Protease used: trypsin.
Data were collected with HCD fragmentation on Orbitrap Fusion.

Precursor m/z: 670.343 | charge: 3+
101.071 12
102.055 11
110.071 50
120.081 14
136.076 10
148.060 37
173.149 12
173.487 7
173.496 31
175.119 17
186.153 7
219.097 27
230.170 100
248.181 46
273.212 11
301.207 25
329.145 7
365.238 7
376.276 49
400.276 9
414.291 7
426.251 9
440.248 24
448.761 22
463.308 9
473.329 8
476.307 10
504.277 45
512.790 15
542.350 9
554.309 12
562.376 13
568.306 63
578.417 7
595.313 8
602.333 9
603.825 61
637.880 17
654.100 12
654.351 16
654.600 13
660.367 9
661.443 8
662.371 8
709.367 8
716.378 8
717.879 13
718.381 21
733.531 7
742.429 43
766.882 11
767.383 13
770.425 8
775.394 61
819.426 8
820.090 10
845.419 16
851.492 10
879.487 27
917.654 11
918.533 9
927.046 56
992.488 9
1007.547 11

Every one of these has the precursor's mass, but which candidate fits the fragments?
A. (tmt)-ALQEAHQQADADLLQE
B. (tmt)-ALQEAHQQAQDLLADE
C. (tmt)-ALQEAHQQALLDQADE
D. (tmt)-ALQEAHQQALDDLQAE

Which one? D, (tmt)-ALQEAHQQALDDLQAE.

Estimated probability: 99%
Matched peaks:
imm Q: 101.071
imm E: 102.055
imm H: 110.071
y1: 148.060
y2: 219.097
whole tag: 230.170
a1: 273.212
b1: 301.207
y3-H2O: 329.145
b2: 414.291
b6²⁺: 440.248
b7²⁺: 504.277
b3: 542.350
b8²⁺: 568.306
b9-NH3²⁺: 595.313
b9²⁺: 603.825
b10²⁺: 660.367
b11-NH3²⁺: 709.367
b11²⁺: 717.879
b11²⁺ 13C: 718.381
b5: 742.429
b12-NH3²⁺: 766.882
b12-NH3²⁺ 13C: 767.383
b12²⁺: 775.394
a6: 851.492
b6: 879.487
b7: 1007.547